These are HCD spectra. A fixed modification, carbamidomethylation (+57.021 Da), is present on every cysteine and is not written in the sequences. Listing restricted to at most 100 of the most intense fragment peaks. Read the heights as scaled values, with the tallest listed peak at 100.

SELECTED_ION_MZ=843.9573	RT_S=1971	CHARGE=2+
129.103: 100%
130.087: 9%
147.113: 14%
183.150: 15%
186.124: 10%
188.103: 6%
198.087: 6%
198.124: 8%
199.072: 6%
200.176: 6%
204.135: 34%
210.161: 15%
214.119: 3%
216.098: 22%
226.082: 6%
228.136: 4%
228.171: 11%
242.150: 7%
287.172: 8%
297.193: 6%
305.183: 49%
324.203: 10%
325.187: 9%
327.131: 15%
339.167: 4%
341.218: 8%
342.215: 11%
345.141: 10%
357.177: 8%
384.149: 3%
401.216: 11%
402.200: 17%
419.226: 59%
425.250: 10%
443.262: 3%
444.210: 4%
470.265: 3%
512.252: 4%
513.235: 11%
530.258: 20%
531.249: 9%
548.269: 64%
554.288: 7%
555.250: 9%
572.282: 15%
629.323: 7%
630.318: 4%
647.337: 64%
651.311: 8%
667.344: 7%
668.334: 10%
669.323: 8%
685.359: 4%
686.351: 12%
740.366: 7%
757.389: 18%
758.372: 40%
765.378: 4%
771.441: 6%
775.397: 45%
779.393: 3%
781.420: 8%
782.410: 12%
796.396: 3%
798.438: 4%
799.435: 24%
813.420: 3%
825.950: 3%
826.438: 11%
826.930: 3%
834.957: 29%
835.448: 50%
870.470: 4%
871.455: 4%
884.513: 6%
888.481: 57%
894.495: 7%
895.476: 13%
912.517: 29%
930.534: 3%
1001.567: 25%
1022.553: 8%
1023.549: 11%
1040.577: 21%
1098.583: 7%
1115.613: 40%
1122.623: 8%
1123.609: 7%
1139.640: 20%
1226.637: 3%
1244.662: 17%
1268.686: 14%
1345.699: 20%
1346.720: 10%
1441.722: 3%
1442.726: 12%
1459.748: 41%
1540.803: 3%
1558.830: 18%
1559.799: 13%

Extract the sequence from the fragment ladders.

A neutral mass of 1685.900 Da follows from the precursor at m/z 843.9573 with charge 2+.

y-ion series, C-terminus onward, starting at 19.018 (water plus a proton):
y1 147.113: +128.095 = K
y2 204.135: +57.022 = G
y3 305.183: +101.048 = T
y4 419.226: +114.043 = N
y5 548.269: +129.043 = E
y6 647.337: +99.068 = V
y7 775.397: +128.060 = Q
y8 888.481: +113.084 = L/I
y9 1001.567: +113.086 = L/I
y10 1115.613: +114.046 = N
y11 1244.662: +129.049 = E
y12 1345.699: +101.037 = T
y13 1459.748: +114.049 = N
Gap from the last y ion to MH+: 227.16 = a gap consistent with K + V

b ions, from the N-terminus, starting at a proton (1.007):
b2 228.171: +227.164 = a gap consistent with K + V
b3 342.215: +114.044 = N
b4 443.262: +101.047 = T
b6 686.351: +243.089 = a gap consistent with D + Q, or E + N, or G + W
b7 799.435: +113.084 = L/I
b8 912.517: +113.082 = L/I
b9 1040.577: +128.060 = Q
b10 1139.640: +99.063 = V
b11 1268.686: +129.046 = E
b? 1540.803: +272.117 = residues not identified by this step
From the final b ion to the whole peptide (MH+ minus water): 128.09 = K

From these steps alone: [227.164]NTENLLQVENTGK. Read L as L or I.

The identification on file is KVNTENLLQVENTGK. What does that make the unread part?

227.164 = KV (calculated 227.163)
The whole peptide comes to 1685.895 Da, against 1685.900 measured.

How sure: high
What each peak is: [(129.103, "y1-H2O"), (130.087, "y1-NH3"), (147.113, "y1"), (186.124, "y2-H2O"), (188.103, "internal NT-CO"), (198.087, "internal NT-H2O"), (200.176, "a2"), (204.135, "y2"), (210.161, "b2-H2O"), (214.119, "internal VN"), (216.098, "internal NT"), (228.136, "internal NL"), (228.171, "b2"), (242.150, "internal LQ"), (287.172, "y3-H2O"), (305.183, "y3"), (324.203, "b3-H2O"), (325.187, "b3-NH3"), (327.131, "internal NTE-H2O"), (339.167, "internal ENL-H2O"), (341.218, "internal NLL"), (342.215, "b3"), (345.141, "internal NTE"), (357.177, "internal ENL"), (401.216, "y4-H2O"), (402.200, "y4-NH3"), (419.226, "y4"), (425.250, "b4-H2O"), (443.262, "b4"), (444.210, "internal VNTE"), (470.265, "internal ENLL"), (530.258, "y5-H2O"), (548.269, "y5"), (629.323, "y6-H2O"), (647.337, "y6"), (668.334, "b6-H2O"), (669.323, "b6-NH3"), (686.351, "b6"), (757.389, "y7-H2O"), (758.372, "y7-NH3"), (771.441, "a7"), (775.397, "y7"), (781.420, "b7-H2O"), (782.410, "b7-NH3"), (799.435, "b7"), (834.957, "precursor-H2O(2+)"), (835.448, "precursor-NH3(2+)"), (870.470, "y8-H2O"), (871.455, "y8-NH3"), (888.481, "y8"), (912.517, "b8"), (1001.567, "y9"), (1023.549, "b9-NH3"), (1040.577, "b9"), (1098.583, "y10-NH3"), (1115.613, "y10"), (1122.623, "b10-NH3"), (1139.640, "b10"), (1226.637, "y11-H2O"), (1244.662, "y11"), (1268.686, "b11"), (1345.699, "y12"), (1441.722, "y13-H2O"), (1442.726, "y13-NH3"), (1459.748, "y13"), (1540.803, "b14")]